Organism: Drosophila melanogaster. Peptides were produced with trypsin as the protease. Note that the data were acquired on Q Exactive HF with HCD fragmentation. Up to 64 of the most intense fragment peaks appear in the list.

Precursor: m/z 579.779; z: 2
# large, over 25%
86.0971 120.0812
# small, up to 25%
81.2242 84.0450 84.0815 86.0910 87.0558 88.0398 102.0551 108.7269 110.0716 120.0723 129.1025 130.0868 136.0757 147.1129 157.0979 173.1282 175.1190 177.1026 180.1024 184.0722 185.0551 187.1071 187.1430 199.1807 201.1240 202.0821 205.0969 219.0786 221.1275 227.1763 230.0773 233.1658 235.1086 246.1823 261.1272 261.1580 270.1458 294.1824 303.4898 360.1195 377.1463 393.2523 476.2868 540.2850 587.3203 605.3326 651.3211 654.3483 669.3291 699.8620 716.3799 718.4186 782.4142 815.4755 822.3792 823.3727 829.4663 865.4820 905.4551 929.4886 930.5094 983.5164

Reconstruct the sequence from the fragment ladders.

The precursor at m/z 579.779, charge 2+, has a neutral mass of 1157.543 Da.

The y series is read from the C-terminus and starts from water plus a proton (19.018):
y1 147.1129: +128.0951 = K
y2 246.1823: +99.0694 = V
y3 393.2523: +147.0700 = F
y4 540.2850: +147.0327 = M(+15.99)
y5 669.3291: +129.0441 = E
y6 782.4142: +113.0851 = L/I
y7 929.4886: +147.0744 = F
MH+ - last y ion: 229.06 = a gap that could be D + N

Stepping through the b ions from the N-terminus, beginning from a proton (1.007):
b2 230.0773: +229.0700 = a gap that could be D + N
b3 377.1463: +147.0690 = F

Result: [229.0700]FLEM(+15.99)FVK, incomplete where a mass is shown. L is written for L/I.

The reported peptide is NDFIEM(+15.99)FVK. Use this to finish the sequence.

229.0700 Da is ND, whose residues add up to 229.070.
Calculated mass 1157.543 Da; observed 1157.543 Da.

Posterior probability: 99%
Fragment assignments: immonium E-H2O 84.0450, immonium K-NH3 84.0815, immonium L/I 86.0971, a1 87.0558, immonium D 88.0398, immonium E 102.0551, immonium F 120.0812, y1-H2O 129.1025, y1-NH3 130.0868, y1 147.1129, a2 202.0821, b2 230.0773, int. FI-CO 233.1658, y2 246.1823, int. FI 261.1580, b3-NH3 360.1195, b3 377.1463, y3 393.2523, y4-CH4SO 476.2868, y4 540.2850, y5-CH4SO 605.3326, y5-H2O 651.3211, y5 669.3291, y6-CH4SO 718.4186, y6 782.4142, y7-CH4SO 865.4820, y7 929.4886